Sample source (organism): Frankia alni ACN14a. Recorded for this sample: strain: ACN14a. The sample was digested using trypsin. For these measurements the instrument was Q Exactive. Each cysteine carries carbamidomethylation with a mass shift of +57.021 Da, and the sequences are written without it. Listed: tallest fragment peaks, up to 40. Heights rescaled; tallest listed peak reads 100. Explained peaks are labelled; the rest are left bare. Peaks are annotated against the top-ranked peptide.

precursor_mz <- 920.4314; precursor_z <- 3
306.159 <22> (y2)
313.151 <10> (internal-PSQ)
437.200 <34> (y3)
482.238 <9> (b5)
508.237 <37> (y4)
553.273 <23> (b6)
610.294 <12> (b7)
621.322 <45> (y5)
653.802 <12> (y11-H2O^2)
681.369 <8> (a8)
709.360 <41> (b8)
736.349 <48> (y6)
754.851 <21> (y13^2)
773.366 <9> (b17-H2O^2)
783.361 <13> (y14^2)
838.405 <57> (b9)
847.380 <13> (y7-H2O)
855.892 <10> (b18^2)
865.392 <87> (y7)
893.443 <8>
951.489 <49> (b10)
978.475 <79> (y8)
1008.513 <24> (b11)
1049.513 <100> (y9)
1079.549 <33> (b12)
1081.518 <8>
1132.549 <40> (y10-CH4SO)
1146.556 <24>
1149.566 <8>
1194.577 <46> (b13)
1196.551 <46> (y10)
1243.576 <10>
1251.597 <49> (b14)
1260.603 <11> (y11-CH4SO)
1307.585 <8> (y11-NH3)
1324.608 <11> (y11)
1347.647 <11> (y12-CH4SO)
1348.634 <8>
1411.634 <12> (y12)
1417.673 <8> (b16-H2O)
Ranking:
  LSGSHAGVEIGADGPSQM[+15.9949]ALEDLAMMR, 99%
Modifications: oxidation on M18
Calculated monoisotopic mass: 2758.2724 Da
Share of listed intensity explained: 94%
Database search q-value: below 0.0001
Protein match: Transketolase (TK) (tktB, Q0RP63)
Taxon: Frankia alni
Neutral mass: 2758.272 Da
Stretches of unproven order: L1-H5, M26-R27